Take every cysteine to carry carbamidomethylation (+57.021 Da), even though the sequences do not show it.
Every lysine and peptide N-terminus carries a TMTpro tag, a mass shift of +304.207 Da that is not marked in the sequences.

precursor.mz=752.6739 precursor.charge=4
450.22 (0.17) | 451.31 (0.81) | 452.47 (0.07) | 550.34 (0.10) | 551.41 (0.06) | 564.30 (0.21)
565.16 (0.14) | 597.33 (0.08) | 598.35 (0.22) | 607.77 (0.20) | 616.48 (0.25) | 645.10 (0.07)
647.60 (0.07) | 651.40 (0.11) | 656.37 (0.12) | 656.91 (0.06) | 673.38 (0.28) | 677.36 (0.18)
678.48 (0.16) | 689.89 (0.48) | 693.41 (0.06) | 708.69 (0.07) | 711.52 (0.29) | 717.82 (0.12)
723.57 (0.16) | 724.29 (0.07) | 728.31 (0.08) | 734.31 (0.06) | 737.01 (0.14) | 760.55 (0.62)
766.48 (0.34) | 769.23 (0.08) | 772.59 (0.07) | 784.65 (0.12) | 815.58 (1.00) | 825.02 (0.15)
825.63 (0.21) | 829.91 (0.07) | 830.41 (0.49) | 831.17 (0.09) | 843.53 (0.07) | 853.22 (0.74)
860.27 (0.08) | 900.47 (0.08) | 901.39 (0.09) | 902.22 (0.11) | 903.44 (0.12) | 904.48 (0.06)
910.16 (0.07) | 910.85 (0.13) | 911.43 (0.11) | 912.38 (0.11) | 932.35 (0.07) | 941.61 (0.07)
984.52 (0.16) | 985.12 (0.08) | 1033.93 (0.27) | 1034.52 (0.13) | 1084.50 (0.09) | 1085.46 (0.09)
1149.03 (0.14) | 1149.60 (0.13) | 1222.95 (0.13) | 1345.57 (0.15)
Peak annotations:
451.31 y1
564.30 y2
711.52 y3
941.61 y5
737.01 y10^2
825.02 b9^2
853.22 b10^2
910.85 b11^2
984.52 b12^2
1084.50 b14^2
1149.03 b15^2
1222.95 b16^2
693.41 y3-18
784.65 y11-18^2
902.22 b11-18^2
1033.93 b13^2 or y15-18^2
452.47 y1 iso1
Leading candidate: KADNPQCLLGDFVTEFLK - 99%
Mods: only the fixed ones; Elemental formula: C118[13C]21H222N26[15N]6O38S; Error: -0.2 ppm; Intensity explained: 32%; Backbone bonds with an ion: 10 of 17; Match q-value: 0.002; Source protein: Rab3 GTPase-activating protein catalytic subunit (Rab3gap1, Q80UJ7); Residues the ladder does not order: K1-L8

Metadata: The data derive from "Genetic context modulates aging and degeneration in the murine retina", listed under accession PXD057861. Biological source: Mus musculus. Half retinas extracted in methanol:acetonitrile:water, protein pellets resolubilized, reduced, alkylated, trypsin digested, C18 cleaned, TMTpro 16-plex labelled with pooled carrier; nanoLC 180 min on Orbitrap Eclipse with FAIMS, SPS MS3 real-time search, positive mode. Experimental condition: material: retina; mixed conditions: nine mouse strains at 4, 12 and 18 months, both sexes, plus pooled carrier channel. Protease used: trypsin. Fragmentation was carried out by CID, with Orbitrap Eclipse as the instrument. Expect fragment mass errors of up to 0.5 m/z.